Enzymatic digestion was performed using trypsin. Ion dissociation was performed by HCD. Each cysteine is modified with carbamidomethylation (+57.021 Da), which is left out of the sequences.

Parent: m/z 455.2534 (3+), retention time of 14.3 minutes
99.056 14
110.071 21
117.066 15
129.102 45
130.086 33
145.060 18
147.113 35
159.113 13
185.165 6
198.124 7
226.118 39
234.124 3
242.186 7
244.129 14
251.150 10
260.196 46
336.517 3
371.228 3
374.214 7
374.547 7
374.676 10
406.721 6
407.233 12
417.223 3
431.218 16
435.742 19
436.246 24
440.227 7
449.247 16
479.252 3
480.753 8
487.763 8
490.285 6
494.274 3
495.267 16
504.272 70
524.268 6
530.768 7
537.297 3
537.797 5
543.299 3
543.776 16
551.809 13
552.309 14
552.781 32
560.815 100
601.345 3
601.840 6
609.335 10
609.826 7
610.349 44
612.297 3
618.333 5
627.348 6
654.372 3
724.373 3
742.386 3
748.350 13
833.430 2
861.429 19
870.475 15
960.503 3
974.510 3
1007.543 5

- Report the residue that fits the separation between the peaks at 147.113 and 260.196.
  The separation is 113.083, consistent with leucine or isoleucine (L/I) at residue mass 113.084.

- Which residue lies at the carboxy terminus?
  K (lysine).

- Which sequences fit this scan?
  GSVLHSRHTELK
Conf.: high, 99%

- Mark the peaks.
  560.815: y9²⁺
504.272: y8²⁺
260.196: y2
129.102: y1-H2O
610.349: y10²⁺
226.118: b3-H2O
147.113: y1
130.086: y1-NH3
552.781: b10²⁺
436.246: y11³⁺
110.071: immonium H
435.742: y7²⁺
145.060: b2
495.267: y8-H2O²⁺
543.776: b10-H2O²⁺
449.247: precursor-H2O³⁺
117.066: a2
870.475: y7
552.309: y9-H2O²⁺ M+1
244.129: b3
551.809: y9-H2O²⁺
407.233: y10³⁺
251.150: internal-LH
242.186: y2-H2O
374.547: y9³⁺ M+1
374.214: y9³⁺
601.840: y10-NH3²⁺
627.348: y5
490.285: y4
1007.543: y8
371.228: y3-H2O
494.274: b5
479.252: b9-H2O²⁺
601.345: y10-H2O²⁺